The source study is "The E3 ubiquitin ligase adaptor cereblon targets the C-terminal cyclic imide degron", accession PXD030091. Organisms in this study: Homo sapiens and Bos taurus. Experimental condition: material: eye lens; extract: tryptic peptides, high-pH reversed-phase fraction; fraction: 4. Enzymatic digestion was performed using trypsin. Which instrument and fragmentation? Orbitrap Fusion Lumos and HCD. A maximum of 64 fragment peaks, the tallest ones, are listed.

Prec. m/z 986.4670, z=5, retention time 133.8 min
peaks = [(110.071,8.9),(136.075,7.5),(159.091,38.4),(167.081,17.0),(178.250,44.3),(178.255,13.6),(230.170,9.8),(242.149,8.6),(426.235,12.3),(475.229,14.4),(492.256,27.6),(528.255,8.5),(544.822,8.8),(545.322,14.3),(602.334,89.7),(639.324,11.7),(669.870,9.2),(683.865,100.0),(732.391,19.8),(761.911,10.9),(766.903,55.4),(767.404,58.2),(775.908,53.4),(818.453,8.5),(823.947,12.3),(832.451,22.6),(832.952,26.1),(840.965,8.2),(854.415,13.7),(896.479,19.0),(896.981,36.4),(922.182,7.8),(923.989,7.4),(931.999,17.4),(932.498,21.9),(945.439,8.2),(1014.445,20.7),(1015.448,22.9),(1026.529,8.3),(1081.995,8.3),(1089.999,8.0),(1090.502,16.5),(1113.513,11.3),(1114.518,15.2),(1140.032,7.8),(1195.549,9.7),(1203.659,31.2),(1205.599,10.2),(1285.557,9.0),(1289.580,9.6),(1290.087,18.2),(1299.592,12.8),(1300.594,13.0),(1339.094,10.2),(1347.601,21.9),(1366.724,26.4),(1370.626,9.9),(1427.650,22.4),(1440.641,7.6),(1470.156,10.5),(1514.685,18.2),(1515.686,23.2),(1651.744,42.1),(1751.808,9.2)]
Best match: no peptide assigned
Neutral mass: 4927.299 Da